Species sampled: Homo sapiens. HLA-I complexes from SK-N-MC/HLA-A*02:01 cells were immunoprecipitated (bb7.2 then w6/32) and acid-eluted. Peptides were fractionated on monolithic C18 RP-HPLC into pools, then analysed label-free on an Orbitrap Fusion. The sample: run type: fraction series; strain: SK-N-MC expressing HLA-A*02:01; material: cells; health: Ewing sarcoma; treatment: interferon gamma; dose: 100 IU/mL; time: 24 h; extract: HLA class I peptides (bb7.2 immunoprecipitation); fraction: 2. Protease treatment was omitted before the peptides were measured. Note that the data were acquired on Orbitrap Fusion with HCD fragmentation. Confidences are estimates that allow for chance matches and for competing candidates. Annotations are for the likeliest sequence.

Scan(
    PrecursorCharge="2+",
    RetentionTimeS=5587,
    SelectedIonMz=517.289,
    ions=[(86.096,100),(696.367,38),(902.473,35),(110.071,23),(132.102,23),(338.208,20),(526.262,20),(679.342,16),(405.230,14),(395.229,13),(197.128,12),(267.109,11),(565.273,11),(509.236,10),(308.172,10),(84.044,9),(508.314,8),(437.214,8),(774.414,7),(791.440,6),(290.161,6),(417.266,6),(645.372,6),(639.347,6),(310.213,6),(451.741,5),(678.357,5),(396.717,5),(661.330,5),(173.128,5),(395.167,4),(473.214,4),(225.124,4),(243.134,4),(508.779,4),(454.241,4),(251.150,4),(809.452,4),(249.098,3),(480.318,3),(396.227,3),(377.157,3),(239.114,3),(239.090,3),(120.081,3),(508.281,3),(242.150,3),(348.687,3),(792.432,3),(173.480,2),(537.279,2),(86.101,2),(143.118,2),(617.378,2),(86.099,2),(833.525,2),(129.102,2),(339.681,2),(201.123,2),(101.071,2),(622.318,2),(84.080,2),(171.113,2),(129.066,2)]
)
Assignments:
- 132.102: y1 +L
- 526.262: y4 +HEQ
- 639.347: y5 +L
- 696.367: y6 +G
- 348.687: y6++
- 809.452: y7 +L
- 405.230: y7++
- 225.124: b2 +(-17.03)-QL
- 338.208: b3 +L
- 395.229: b4 +G
- 508.314: b5 +L
- 645.372: b6 +H
- 774.414: b7 +E
- 902.473: b8 +Q
- 451.741: b8++
- 242.150: y2-H2O
- 243.134: y2-NH3
- 509.236: y4-NH3
- 622.318: y5-NH3
- 678.357: y6-H2O
- 679.342: y6-NH3
- 339.681: y6-H2O++
- 791.440: y7-H2O
- 792.432: y7-NH3
- 396.227: y7-H2O++
- 396.717: y7-NH3++
- 84.044: a1
- 197.128: a2
- 310.213: a3
- 480.318: a5
- 617.378: a6
- 508.281: precursor-H2O++
- 508.779: precursor-NH3++
- 143.118: internal LG-CO
- 171.113: internal LG
- 239.114: internal HE-CO
- 249.098: internal HE-H2O
- 251.150: internal LH
- 267.109: internal HE
- 308.172: internal GLH
- 377.157: internal HEQ-H2O
- 395.167: internal HEQ
- 437.214: internal GLHE
- 86.096: imm. L/I
- 101.071: imm. Q
- 110.071: imm. H
Assignment: (-17.03)-QLLGLHEQL (0.99)
Molecular formula: C47H76N12O14 | Calculated mass: 1032.5604 Da | Bond coverage: 7 of 8 | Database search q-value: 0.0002 | Protein: Sorting nexin-17 (SNX17, Q15036) | Protein's organism: Homo sapiens | Neutral mass: 1032.563 Da